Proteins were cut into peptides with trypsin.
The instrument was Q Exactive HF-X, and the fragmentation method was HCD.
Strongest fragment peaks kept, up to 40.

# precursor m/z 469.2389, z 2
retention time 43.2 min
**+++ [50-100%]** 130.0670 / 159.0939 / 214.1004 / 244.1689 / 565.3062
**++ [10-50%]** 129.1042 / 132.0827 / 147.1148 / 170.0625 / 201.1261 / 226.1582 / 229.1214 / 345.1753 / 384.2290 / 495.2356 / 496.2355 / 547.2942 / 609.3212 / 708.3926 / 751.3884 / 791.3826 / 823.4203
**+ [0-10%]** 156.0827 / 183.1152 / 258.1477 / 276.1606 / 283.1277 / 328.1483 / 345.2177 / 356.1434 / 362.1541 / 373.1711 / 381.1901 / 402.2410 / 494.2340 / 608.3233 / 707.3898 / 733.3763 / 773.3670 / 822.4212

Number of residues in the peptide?
The peptide has 7 residues.

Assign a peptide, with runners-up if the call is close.
* WWYGTPK: confident

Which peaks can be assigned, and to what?
129.1042 = y(1)-H2O, 147.1148 = y(1), 159.0939 = immonium W, 226.1582 = y(2)-H2O, 244.1689 = y(2), 345.1753 = a(2), 345.2177 = y(3), 373.1711 = b(2), 384.2290 = y(4)-H2O, 402.2410 = y(4), 547.2942 = y(5)-H2O, 565.3062 = y(5), 733.3763 = y(6)-H2O, 751.3884 = y(6)

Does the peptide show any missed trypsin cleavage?
No, none.

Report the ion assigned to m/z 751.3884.
It is y(6) at m/z 751.3884: the last 6 residues (WYGTPK), charge 1+.

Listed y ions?
y1, y2, y3, y4, y5 and y6.